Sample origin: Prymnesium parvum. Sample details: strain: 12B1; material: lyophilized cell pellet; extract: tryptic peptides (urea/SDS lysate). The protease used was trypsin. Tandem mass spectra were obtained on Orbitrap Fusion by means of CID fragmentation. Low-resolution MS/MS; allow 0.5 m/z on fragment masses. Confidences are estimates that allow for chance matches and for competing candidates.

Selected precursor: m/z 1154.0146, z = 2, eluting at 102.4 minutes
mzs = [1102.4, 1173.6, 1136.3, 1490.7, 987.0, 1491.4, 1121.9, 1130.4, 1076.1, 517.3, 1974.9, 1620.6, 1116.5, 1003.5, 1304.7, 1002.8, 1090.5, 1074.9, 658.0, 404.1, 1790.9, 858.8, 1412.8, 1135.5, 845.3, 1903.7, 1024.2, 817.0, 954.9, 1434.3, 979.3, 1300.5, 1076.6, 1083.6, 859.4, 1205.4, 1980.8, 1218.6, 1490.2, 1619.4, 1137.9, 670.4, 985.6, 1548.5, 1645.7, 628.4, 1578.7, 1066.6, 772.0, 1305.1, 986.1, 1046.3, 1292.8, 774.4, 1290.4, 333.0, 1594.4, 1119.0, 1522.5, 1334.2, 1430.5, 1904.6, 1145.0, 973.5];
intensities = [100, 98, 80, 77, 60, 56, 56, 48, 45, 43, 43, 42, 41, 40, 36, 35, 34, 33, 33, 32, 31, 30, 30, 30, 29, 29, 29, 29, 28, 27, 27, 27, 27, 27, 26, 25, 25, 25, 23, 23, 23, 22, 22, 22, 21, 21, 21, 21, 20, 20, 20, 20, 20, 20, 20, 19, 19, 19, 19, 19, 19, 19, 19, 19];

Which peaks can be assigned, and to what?
333.0 = y3, 404.1 = y4, 517.3 = y5, 774.4 = y7, 845.3 = y8, 973.5 = y9, 1102.4 = y10, 1173.6 = y11, 1304.7 = y12, 1490.7 = y14, 1003.5 = b10, 1205.4 = b12, 1790.9 = b17, 1903.7 = b18, 1974.9 = b19, 628.4 = y6-H2O, 670.4 = b7-H2O, 985.6 = b10-H2O, 1116.5 = b11-H2O, 1145.0 = precursor-H2O++, 1904.6 = b18 M+1

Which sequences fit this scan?
- TAEESAVEGEMAEQAQEIAEGK: 99%